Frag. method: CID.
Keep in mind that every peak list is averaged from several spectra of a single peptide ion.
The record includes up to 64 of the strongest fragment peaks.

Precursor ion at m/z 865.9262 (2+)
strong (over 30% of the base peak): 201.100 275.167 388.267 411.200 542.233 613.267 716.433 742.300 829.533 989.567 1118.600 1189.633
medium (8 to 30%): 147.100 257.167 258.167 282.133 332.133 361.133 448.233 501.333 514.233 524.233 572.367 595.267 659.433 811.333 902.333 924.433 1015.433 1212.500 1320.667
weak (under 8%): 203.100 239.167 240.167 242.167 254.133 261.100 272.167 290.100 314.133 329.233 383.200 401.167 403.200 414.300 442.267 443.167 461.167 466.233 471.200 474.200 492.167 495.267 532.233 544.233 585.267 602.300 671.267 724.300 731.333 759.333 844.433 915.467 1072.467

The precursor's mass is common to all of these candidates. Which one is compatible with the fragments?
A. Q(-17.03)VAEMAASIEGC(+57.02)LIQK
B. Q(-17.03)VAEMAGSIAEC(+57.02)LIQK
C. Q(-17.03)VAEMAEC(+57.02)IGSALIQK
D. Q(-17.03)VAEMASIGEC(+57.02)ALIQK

C; Q(-17.03)VAEMAEC(+57.02)IGSALIQK. Matched b and y ions per candidate: 9 for A, 9 for B, 19 for C and 10 for D.

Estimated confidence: secure
Ions assigned: 257.167: y_2-H2O, 272.167: int. SAL, 275.167: y_2, 332.133: int. AEM, 383.200: a_4, 388.267: y_3, 411.200: b_4, 461.167: int. EMAE, 474.200: int. AEC(+57.02)I, 492.167: int. MAEC(+57.02), 495.267: y_9++, 501.333: y_4, 514.233: a_5, 524.233: b_5-H2O, 542.233: b_5, 572.367: y_5, 585.267: a_6, 595.267: b_6-H2O, 613.267: b_6, 659.433: y_6, 716.433: y_7, 724.300: b_7-H2O, 742.300: b_7, 829.533: y_8, 902.333: b_8, 989.567: y_9, 1015.433: b_9, 1072.467: b_10, 1118.600: y_10, 1189.633: y_11, 1212.500: b_12-H2O, 1320.667: y_12